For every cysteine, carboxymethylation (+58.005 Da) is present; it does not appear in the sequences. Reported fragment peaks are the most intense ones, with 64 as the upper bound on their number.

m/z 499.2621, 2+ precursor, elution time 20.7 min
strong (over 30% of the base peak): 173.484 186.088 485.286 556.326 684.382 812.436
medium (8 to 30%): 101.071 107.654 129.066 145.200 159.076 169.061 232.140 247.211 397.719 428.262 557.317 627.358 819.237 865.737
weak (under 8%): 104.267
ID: GQQGAAGPVGR
How sure: confident
Elemental formula: C40H68N16O14
Calculated monoisotopic mass: 996.5101 Da
Precursor error: -0.4 ppm
Bond coverage: 7 of 10
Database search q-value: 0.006
Observed mass: 996.510 Da
Fragment matches:
m/z 232.140: y2
m/z 428.262: y4
m/z 485.286: y5
m/z 556.326: y6
m/z 627.358: y7
m/z 684.382: y8
m/z 812.436: y9
m/z 186.088: b2
m/z 169.061: b2-NH3
m/z 129.066: internal GA
m/z 101.071: imm. Q

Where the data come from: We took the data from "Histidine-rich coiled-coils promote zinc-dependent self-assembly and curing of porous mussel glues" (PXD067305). Species of origin: Mytilus edulis. Digestion of the proteins employed trypsin. Data acquired on Orbitrap Fusion.